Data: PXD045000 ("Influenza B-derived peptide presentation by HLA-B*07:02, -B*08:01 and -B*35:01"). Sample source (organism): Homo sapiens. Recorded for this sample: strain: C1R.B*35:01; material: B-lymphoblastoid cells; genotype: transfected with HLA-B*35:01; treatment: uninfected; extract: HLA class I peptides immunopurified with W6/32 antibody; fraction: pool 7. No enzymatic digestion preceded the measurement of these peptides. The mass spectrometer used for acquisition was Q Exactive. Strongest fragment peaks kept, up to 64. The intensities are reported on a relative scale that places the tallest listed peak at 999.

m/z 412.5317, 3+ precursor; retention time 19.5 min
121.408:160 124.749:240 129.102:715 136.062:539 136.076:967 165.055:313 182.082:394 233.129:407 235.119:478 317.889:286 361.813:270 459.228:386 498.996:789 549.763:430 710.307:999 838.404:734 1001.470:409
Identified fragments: y1 +Y (182.082); y6 (710.307); y7 +K (838.404); y8 +Y (1001.470); y9++ +P (549.763); b2 +HP (235.119); immonium Y (136.076)
Proposed peptide: HPYKGDRAEY
Probability correct: 99%
Theoretical neutral mass: 1234.5731 Da
Precursor error: +0.1 ppm
Intensity explained: 52%
Backbone bonds with an ion: 5 of 9
Protein: CDP-diacylglycerol--glycerol-3-phosphate 3-phosphatidyltransferase, mitochondrial (PGS1, Q32NB8)
Protein positions: 290-299
Organism: Homo sapiens
Precursor neutral mass: 1234.573 Da